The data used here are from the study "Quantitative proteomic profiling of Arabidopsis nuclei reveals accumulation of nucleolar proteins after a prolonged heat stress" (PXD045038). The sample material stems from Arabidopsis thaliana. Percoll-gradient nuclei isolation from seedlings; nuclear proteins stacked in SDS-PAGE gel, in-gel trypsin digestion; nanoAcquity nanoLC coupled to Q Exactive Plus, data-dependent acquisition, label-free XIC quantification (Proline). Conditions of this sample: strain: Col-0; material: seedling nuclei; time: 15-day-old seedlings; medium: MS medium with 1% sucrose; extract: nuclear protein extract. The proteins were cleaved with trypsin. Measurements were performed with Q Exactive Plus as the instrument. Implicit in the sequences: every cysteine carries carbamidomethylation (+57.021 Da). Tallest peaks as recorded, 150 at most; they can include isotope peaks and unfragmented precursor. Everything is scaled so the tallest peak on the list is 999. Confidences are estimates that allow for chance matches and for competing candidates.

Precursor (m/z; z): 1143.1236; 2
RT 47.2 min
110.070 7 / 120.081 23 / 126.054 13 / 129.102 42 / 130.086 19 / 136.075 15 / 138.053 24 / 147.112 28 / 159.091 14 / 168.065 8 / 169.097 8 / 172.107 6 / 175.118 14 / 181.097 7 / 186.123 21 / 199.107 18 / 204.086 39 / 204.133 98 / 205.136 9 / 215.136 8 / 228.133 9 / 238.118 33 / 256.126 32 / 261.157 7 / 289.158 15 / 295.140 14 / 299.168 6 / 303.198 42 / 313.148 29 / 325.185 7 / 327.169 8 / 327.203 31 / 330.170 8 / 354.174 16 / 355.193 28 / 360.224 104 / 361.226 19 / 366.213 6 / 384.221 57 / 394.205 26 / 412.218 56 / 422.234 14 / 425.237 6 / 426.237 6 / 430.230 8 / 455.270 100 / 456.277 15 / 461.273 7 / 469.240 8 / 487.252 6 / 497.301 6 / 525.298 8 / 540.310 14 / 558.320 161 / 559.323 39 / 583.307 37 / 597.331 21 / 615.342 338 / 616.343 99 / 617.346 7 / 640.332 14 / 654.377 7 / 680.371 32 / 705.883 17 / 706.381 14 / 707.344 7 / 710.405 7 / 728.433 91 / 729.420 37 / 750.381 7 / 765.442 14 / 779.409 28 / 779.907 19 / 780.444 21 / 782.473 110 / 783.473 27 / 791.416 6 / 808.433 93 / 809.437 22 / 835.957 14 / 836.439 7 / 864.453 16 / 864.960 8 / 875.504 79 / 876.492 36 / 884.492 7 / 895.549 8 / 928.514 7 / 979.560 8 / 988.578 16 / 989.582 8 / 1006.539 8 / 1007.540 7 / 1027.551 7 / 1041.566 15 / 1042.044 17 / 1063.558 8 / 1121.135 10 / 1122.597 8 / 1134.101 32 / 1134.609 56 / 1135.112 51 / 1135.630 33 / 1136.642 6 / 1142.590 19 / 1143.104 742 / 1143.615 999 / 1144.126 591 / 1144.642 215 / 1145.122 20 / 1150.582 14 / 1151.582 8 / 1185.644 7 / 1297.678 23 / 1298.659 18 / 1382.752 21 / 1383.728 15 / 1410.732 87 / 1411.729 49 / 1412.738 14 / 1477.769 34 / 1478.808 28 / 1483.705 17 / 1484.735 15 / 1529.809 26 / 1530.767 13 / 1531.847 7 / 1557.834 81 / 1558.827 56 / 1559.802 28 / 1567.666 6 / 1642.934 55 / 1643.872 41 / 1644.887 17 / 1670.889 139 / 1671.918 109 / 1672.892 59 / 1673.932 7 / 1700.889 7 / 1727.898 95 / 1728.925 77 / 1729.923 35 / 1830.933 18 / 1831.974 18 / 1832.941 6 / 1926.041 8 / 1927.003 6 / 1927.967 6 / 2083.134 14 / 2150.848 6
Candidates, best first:
1. AGLGRPQQPTGSFLFLGPTGVGK [very strong]
Elemental formula: C104H165N29O29 | Explained intensity: 42% | Bond coverage: 17 of 22 | Neutral mass: 2284.233 Da | Residues the ladder does not order: A1-G4, P6-Q7, P9-T10
Assigned peaks: y7 = 615.34 | y6 = 558.32 | b16 = 1670.89 | y4 = 360.22 | b5 = 455.27 | y7 iso1 = 616.34 | y2 = 204.13 | b17 = 1727.90 | b8 = 808.43 | y8 = 728.43 | b14 = 1410.73 | b15 = 1557.83 | y9 = 875.50 | parent-NH3^2 = 1134.61 | b15 iso1 = 1558.83 | internal PTGVG = 412.22 | parent-NH3^2 iso1 = 1135.11 | b14 iso1 = 1411.73 | y3 = 303.20 | y1-H2O = 129.10 | y6 iso1 = 559.32 | y15 = 1477.77 | y11 = 1135.63 | internal PTG-H2O = 238.12 | b7 = 680.37 | internal PTG = 256.13 | parent-H2O^2 = 1134.10 | internal GPTG = 313.15 | y1 = 147.11 | internal PTGV = 355.19 | b15^2 = 779.41 | a15 = 1529.81 | b13 = 1297.68 | immonium F = 120.08 | b8 iso1 = 809.44 | y2-H2O = 186.12 | y7-H2O = 597.33 | a14 = 1382.75 | a8 = 780.44 | y1-NH3 = 130.09 | y4 iso1 = 361.23 | b15^2 iso1 = 779.91 | internal PT = 199.11 | y18 = 1830.93 | b14^2 = 705.88 | b17^2 = 864.45 | internal PQQ = 354.17 | y10 = 988.58 | b21^2 = 1041.57 | b5 iso1 = 456.28 | b13-H2O^2 = 640.33 | y6-H2O = 540.31 | b12 = 1150.58 | b16^2 = 835.96 | b14^2 iso1 = 706.38 | b14 iso2 = 1412.74 | internal GLG = 228.13 | y2 iso1 = 205.14 | y10 iso1 = 989.58 | a12 = 1122.60 | b17^2 iso1 = 864.96 | b11 = 1063.56 | b12 iso1 = 1151.58 | b10 = 1006.54 | b19 = 1926.04 | b10 iso1 = 1007.54 | y7 iso2 = 617.35 | internal FL = 261.16 | internal PT-H2O = 181.10 | y5 = 461.27 | y8-H2O = 710.41 | y11 iso1 = 1136.64 | b8-NH3 = 791.42 | b4 = 299.17